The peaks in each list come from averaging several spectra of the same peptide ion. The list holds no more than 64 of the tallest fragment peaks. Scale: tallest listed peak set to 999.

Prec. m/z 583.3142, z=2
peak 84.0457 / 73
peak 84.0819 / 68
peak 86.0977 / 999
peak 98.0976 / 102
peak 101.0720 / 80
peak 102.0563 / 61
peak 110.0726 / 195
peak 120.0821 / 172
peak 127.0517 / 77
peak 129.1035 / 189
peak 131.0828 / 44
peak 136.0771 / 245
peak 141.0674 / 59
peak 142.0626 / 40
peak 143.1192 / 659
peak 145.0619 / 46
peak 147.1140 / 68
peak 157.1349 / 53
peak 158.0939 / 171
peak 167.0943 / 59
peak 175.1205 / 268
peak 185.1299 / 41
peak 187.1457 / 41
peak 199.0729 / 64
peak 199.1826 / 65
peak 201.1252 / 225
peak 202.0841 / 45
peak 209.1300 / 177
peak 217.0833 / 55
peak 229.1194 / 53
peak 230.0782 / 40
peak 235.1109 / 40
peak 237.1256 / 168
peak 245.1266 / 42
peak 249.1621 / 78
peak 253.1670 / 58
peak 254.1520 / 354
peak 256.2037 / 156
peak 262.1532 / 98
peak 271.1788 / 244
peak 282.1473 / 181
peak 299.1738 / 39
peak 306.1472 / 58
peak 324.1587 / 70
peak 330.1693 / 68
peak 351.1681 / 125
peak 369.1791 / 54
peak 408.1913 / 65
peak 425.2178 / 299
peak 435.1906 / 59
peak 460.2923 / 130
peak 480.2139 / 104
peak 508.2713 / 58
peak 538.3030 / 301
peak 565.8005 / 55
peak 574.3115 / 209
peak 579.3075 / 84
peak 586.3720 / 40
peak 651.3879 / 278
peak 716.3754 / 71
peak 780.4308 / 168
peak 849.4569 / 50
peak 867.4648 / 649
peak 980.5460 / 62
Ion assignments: 175.1205 -> y1 +R, 262.1532 -> y2 +S, 425.2178 -> y3 +Y, 538.3030 -> y4 +I, 651.3879 -> y5 +L, 780.4308 -> y6 +E, 867.4648 -> y7 +S, 980.5460 -> y8 +L, 299.1738 -> b2 +[+57.0215]-QL, 245.1266 -> y2-NH3, 408.1913 -> y3-NH3, 849.4569 -> y7-H2O, 282.1473 -> b2-NH3, 369.1791 -> b3-NH3, 158.0939 -> a1, 271.1788 -> a2, 574.3115 -> prec-H2O(2+), 199.0729 -> int. SE-H2O, 201.1252 -> int. LS, 217.0833 -> int. SE, 330.1693 -> int. LSE, 84.0457 -> immonium E-H2O, 86.0977 -> immonium L/I, 101.0720 -> immonium Q, 102.0563 -> immonium E, 136.0771 -> immonium Y
Possible peptides:
- [+57.0215]-QLSELIYSR (99%)
Modified residues: carbamidomethylation on the N-terminus
Elemental formula: C51H84N14O17
Calculated mass: 1164.6139 Da
Matched intensity: 56%
Protein match: Methionine--tRNA ligase (metG, P00959)
Residues the ladder does not order: none

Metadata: Species of origin: Escherichia coli. Method used for fragmentation: HCD.